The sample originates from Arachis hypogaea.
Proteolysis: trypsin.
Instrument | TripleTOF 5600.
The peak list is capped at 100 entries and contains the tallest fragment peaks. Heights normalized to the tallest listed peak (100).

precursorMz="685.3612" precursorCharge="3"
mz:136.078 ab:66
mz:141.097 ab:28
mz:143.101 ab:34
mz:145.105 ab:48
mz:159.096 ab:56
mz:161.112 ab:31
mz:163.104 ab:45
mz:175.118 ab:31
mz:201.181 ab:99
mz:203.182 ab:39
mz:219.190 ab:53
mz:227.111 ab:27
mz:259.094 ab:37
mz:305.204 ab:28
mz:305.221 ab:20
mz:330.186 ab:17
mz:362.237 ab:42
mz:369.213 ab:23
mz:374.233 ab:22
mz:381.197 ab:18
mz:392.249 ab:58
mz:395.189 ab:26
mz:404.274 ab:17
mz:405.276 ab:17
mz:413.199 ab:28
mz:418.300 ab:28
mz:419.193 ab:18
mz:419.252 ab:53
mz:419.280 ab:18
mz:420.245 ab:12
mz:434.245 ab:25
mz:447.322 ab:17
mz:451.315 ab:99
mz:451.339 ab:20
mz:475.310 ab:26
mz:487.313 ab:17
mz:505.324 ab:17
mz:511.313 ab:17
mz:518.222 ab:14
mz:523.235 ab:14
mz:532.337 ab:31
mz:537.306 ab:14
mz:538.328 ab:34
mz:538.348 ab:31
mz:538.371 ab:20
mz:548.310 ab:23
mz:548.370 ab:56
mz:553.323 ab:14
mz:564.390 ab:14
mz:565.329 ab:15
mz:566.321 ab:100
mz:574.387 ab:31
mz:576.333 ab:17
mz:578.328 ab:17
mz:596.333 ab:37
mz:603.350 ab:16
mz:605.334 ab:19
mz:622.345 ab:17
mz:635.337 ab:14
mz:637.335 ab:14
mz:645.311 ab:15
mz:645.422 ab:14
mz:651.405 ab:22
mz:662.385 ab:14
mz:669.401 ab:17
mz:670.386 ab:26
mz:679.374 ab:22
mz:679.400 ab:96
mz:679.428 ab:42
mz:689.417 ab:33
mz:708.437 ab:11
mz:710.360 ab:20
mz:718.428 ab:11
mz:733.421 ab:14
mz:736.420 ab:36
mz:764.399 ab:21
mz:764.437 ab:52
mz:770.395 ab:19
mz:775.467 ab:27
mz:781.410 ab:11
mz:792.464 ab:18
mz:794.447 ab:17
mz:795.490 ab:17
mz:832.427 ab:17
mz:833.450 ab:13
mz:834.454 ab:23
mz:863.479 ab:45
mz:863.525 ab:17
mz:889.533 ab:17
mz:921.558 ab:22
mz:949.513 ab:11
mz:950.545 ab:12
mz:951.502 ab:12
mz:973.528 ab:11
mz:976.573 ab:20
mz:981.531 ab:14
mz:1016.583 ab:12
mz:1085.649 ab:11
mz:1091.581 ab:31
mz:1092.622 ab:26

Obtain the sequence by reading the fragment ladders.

The 3+ precursor at m/z 685.3612 corresponds to a neutral mass of 2053.062 Da.

Reading from the C-terminal end, the y series starts at water plus a proton (19.018):
y1 451.315: +432.297 = K(+304.21)
y2 538.348: +87.033 = S
y3 669.401: +131.053 = M
The gap from the last y ion to the whole peptide (MH+) is 1384.67, which corresponds to an unresolved gap

Beginning at a proton (1.007), read the b ions from the N-terminus:
b1 362.237: +361.230 = G with the terminal +304.21
b2 419.252: +57.015 = G
b3 566.321: +147.069 = F
b4 679.400: +113.079 = L/I
b6 889.533: +210.133 = a gap that fits L/I + P (order open)
b7 976.573: +87.040 = S
b8 1091.581: +115.008 = D

Given the precursor mass, the b ion at 1091.581 and the y ion at 669.401 break bonds that are 294.09 apart: a gap that fits F + M(+15.99), or M + Y (order open)

What the steps support is [+304.2054]-GGFL[210.133 Da]SD[294.09 Da]MSK[+304.2054]; they leave the rest open. L = Leu or Ile.

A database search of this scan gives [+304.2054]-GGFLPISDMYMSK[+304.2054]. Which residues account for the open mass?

Gap 210.133 -> PI (210.137)
Gap 294.09 -> MY (294.104)
The peptide's calculated mass is 2053.084 Da.

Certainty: 0.99
Ions assigned:
- 136.078: imm. Y
- 362.237: b1
- 413.199: internal PISD
- 419.252: b2
- 451.315: y1
- 538.328: a3
- 538.348: y2
- 548.310: b3-18
- 566.321: b3
- 651.405: a4
- 669.401: y3
- 679.374: prec-18^3
- 679.400: b4
- 889.533: b6
- 976.573: b7
- 1091.581: b8